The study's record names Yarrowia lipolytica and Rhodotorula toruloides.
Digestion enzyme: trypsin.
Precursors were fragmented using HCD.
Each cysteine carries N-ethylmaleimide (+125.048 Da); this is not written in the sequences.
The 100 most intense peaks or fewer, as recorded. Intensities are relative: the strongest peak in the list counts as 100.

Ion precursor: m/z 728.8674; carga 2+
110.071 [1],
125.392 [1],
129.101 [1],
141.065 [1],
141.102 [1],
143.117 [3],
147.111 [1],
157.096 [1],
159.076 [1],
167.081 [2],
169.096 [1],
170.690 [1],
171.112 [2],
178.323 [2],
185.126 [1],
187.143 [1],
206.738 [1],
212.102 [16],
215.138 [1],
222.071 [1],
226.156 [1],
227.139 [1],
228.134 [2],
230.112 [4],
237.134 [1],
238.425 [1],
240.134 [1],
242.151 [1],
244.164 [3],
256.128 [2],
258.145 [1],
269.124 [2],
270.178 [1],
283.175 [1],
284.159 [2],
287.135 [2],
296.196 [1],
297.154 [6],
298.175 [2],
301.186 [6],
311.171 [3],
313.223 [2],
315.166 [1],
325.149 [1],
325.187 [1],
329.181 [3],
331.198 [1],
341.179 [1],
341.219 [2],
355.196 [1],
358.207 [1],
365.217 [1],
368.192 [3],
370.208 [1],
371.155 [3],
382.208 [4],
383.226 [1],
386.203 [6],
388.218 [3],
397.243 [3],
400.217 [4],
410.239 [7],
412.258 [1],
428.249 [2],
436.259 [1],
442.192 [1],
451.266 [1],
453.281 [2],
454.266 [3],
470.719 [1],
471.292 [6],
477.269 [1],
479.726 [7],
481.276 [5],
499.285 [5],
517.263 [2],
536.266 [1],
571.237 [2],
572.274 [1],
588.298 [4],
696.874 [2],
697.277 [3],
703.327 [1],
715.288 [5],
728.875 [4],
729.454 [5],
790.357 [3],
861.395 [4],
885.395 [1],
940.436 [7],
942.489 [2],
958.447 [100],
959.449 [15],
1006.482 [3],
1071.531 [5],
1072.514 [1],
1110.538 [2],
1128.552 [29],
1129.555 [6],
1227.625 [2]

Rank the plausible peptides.
ASAVGLPASDAEGSPK
Reliability: secure, 98%

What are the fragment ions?
- y10, 958.447
- y12, 1128.552
- b3-H2O, 212.102
- y10 isotope, 959.449
- y10++, 479.726
- y10-H2O, 940.436
- a4, 301.186
- b5, 386.203
- a6, 471.292
- y12 isotope, 1129.555
- b6, 499.285
- b6-H2O, 481.276
- y11, 1071.531
- y9, 861.395
- b3, 230.112
- y6, 588.298
- b4, 329.181
- int. AV-CO, 143.117
- y8, 790.357
- int. PASD, 371.155
- y4, 388.218
- y2, 244.164
- b5-H2O, 368.192
- b4-H2O, 311.171
- y13, 1227.625
- int. AVG, 228.134
- int. AV, 171.112
- int. PASDAE, 571.237
- y5, 517.263
- y12-H2O, 1110.538
- int. AVGL, 341.219
- int. PAS, 256.128
- int. SAV, 258.145
- y7, 703.327
- b2-H2O, 141.065
- a5, 358.207
- int. PA, 169.096
- b2, 159.076
- y4-H2O, 370.208
- y1-H2O, 129.101
- int. VG, 157.096
- y1, 147.111
- y10-H2O++, 470.719
- y2-NH3, 227.139
- int. PASDA, 442.192
- int. SAVG, 315.166
- y11++, 536.266
- y3, 331.198
- y2-H2O, 226.156
- int. PA-CO, 141.102
- int. SAV-H2O, 240.134